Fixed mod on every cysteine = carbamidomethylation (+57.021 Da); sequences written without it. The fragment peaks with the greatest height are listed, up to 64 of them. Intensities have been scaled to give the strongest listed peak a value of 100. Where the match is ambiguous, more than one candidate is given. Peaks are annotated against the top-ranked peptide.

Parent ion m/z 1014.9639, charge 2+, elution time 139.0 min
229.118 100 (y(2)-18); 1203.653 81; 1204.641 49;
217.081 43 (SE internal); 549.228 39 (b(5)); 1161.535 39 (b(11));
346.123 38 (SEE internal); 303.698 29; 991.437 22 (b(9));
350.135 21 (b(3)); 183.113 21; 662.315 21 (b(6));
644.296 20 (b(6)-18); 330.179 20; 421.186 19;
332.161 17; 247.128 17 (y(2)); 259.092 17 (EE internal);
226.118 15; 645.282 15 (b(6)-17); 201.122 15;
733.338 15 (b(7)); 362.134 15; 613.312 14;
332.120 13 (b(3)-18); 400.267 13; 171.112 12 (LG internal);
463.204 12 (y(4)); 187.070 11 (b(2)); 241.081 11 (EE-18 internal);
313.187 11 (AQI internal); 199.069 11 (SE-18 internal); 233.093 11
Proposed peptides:
- EGYAQIAEELGLEYSEEV	99%
PTMs: none; Elemental formula: C89H133N19O35; Share of listed intensity explained: 60%; Backbone bonds with an ion: 9 of 17; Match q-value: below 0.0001; Protein match: Fe-S cluster assembly ATPase SufC (sufC, A0AAX1K0V3); Species: Streptococcus mutans; Neutral mass: 2027.913 Da; Stretches of unproven order: E1-G2, A4-Q5, L10-G11, L12-Y14, S15-E16, E17-V18

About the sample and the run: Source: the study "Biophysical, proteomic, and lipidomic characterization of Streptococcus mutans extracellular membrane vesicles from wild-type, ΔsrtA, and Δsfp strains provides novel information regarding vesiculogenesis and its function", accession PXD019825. The sample analysed here came from Streptococcus mutans serotype C. Conditions of this sample: material: cytoplasmic membrane; medium: Terleckyj defined medium; genotype: srtA deletion. enzyme=trypsin. Instrument of acquisition: Q Exactive HF.